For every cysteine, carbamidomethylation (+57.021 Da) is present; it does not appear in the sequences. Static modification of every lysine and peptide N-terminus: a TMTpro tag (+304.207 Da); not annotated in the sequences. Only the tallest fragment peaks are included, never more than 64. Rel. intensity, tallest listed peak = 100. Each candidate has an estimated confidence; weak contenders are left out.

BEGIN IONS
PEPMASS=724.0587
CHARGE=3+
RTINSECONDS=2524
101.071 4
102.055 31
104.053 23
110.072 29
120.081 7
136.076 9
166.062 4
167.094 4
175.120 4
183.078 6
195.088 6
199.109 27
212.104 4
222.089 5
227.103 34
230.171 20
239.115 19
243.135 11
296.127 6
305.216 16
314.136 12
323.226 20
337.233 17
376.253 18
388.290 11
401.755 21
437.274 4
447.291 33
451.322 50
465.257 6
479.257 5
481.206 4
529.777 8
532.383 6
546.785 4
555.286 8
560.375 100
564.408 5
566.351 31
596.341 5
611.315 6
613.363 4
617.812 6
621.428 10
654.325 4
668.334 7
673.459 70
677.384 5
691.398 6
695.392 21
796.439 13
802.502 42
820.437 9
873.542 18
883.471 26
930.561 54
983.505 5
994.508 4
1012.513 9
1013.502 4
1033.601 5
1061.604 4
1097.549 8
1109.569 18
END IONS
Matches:
  AALLEAGMPESTEDK, 0.99
Mods: only the fixed ones
Formula: C81[13C]14H158N18[15N]4O32S
Error: +2.7 ppm
Protein match: (E3-independent) E2 ubiquitin-conjugating enzyme UBE2O (Ube2o, Q6ZPJ3)
Position in protein: 1274-1288
Species: Mus musculus
Precursor neutral mass: 2169.154 Da
Order not fixed by the main ion series: none
Peak labels: 560.375 b3, 673.459 b4, 930.561 b7, 451.322 y1, 802.502 b5, 227.103 internal PE, 447.291 b2, 566.351 y2, 102.055 immonium E, 199.109 internal PE-CO, 883.471 y5, 104.053 immonium M, 695.392 y3, 1109.569 y7, 376.253 b1, 873.542 b6, 305.216 tag ion, 796.439 y4, 314.136 internal PES, 243.135 internal LE, 1012.513 y6, 555.286 y7²⁺, 532.383 a3, 296.127 internal PES-H2O, 1033.601 a8, 677.384 y3-H2O, 1061.604 b8, 994.508 y6-H2O

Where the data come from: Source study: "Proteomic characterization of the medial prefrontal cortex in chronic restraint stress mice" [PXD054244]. Sample organism: Mus musculus. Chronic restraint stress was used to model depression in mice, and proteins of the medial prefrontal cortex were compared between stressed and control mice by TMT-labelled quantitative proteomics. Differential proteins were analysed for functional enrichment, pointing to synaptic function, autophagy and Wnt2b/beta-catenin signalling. Conditions of this sample: material: medial prefrontal cortex. Peptides were generated by digestion with trypsin. The spectra were recorded on Orbitrap Fusion Lumos.